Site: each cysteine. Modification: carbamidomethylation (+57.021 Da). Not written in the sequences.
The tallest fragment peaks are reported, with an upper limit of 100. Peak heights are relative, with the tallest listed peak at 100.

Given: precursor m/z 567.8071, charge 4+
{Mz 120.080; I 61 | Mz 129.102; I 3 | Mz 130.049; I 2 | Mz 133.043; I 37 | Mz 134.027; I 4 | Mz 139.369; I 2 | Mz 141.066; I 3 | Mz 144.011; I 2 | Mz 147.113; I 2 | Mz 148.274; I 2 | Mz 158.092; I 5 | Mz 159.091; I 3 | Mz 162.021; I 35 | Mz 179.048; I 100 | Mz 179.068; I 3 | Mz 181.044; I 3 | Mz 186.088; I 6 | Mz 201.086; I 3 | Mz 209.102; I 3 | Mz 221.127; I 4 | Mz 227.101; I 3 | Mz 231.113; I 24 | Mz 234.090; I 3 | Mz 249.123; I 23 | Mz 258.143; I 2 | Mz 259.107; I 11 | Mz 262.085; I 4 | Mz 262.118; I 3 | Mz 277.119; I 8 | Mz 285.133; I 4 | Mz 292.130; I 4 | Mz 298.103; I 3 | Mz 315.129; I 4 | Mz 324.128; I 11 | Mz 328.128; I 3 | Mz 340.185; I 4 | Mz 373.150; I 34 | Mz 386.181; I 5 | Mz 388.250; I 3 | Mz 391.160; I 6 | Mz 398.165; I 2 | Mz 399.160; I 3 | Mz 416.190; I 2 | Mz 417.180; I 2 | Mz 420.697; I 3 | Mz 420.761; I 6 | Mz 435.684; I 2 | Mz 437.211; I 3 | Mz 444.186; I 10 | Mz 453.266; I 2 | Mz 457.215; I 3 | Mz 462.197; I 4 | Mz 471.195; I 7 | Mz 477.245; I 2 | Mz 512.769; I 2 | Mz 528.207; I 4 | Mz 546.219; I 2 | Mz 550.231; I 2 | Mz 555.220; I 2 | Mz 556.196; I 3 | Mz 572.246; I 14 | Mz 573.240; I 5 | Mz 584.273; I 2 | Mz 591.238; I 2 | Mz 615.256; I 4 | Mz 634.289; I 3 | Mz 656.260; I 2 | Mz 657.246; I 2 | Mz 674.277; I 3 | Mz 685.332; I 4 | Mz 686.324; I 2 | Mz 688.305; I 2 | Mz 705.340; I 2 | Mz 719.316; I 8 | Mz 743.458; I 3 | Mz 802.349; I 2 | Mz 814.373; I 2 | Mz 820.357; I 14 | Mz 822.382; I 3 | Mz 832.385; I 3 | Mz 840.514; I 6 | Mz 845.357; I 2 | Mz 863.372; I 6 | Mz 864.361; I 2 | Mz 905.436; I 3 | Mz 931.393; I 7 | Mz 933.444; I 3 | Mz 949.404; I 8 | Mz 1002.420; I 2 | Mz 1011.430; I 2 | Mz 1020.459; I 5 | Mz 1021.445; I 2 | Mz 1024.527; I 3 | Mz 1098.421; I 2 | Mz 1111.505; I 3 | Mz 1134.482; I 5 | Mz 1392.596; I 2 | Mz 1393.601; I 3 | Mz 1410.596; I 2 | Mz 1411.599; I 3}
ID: CTIQVTHLAQEFPEIIIQK 90%
Elemental formula: C102H166N26O30S
Monoisotopic mass: 2267.1984 Da
Share of listed intensity explained: 23%
Cleavages seen: 7 of 18
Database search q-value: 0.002
From protein: Platelet endothelial cell adhesion molecule (PECAM1, P16284)
Protein positions: 256-274
Species: Homo sapiens
Neutral mass: 2267.199 Da
Stretches of unproven order: C1-T2, I3-L8, Q10-F12, E14-I16, I17-Q18
Peak annotations: 147.11 = y1 | 388.25 = y3 | 743.46 = y6 | 840.51 = y7 | 420.76 = y7^2+ | 262.09 = b2 | 477.25 = b8^2+ | 1024.53 = b9 | 512.77 = b9^2+ | 129.10 = y1-H2O | 258.14 = y2-NH3 | 685.33 = b6-H2O | 686.32 = b6-NH3 | 822.38 = b7-H2O | 133.04 = a1 | 234.09 = a2 | 340.19 = internal PEI | 453.27 = internal PEII | 120.08 = Imm-F

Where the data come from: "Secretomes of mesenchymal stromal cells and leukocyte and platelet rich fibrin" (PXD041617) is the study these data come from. The sample material stems from Homo sapiens. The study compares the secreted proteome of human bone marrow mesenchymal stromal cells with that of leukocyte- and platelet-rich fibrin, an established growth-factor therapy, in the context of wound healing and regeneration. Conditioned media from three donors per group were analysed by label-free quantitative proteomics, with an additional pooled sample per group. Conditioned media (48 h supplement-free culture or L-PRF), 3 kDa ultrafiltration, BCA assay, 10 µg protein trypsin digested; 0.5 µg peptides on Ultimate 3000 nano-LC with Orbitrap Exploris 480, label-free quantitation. Sample details: material: L-PRF conditioned medium; extract: conditioned medium, 3 kDa ultrafiltration. The protein sample was treated with trypsin for digestion. MS2 fragmentation method: HCD.